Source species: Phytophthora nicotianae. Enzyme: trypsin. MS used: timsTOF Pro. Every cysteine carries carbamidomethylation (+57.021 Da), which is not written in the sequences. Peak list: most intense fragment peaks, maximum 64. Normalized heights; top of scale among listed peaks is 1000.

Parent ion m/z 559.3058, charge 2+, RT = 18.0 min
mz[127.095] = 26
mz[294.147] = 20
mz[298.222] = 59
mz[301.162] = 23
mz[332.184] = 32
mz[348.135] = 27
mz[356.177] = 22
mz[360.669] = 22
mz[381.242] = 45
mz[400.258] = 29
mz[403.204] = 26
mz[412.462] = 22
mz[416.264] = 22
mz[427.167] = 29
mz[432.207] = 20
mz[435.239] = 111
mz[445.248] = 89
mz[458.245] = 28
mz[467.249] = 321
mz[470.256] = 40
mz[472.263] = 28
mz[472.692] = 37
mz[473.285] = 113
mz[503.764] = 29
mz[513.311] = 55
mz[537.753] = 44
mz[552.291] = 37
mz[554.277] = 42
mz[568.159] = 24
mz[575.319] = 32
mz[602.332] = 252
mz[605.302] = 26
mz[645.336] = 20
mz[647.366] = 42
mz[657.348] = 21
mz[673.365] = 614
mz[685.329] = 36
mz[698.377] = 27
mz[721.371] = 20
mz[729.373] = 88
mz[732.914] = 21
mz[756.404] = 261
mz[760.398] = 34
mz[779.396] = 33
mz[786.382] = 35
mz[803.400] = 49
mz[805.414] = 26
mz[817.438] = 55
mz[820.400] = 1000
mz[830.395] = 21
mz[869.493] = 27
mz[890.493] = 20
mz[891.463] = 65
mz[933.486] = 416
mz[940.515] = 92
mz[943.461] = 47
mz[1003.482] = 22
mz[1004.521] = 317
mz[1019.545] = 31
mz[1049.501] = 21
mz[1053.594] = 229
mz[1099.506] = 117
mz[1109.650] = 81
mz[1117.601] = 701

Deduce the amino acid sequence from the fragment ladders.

The precursor sits at m/z 559.3058 with charge 2+, so the neutral mass is 1116.597 Da.

y ladder (C-terminus first), start = water + proton (19.018):
y 416.264: +397.246 = a gap of unknown composition
y 473.285: +57.021 = G
y 602.332: +129.047 = E
y 673.365: +71.033 = A
y 820.400: +147.035 = M(+15.99)
y 933.486: +113.086 = L/I
y 1004.521: +71.035 = A
Intact peptide (MH+) less the final y ion: 113.08 = L/I

Beginning at a proton (1.007), read the b ions from the N-terminus:
b 445.248: +444.241 = a gap of unknown composition
b 645.336: +200.088 = a mass that would fit A + E

Partial sequence: LALM(+15.99)AEG(397.246 Da). L is written for L/I.

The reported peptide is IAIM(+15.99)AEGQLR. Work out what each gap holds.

397.246 = QLR (calculated 397.244)
Whole peptide: calculated 1116.596 Da, measured 1116.597.

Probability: 99%
Annotation: 403.20 is internal AIM(+15.99)A | 416.26 is y3 | 445.25 is b4 | 458.25 is y8-18(2+) | 467.25 is y8(2+) | 473.29 is y4 | 602.33 is y5 | 645.34 is b6 | 673.37 is y6 | 756.40 is y7-64 | 820.40 is y7 | 869.49 is y8-64 | 933.49 is y8 | 1004.52 is y9 | 1117.60 is precursor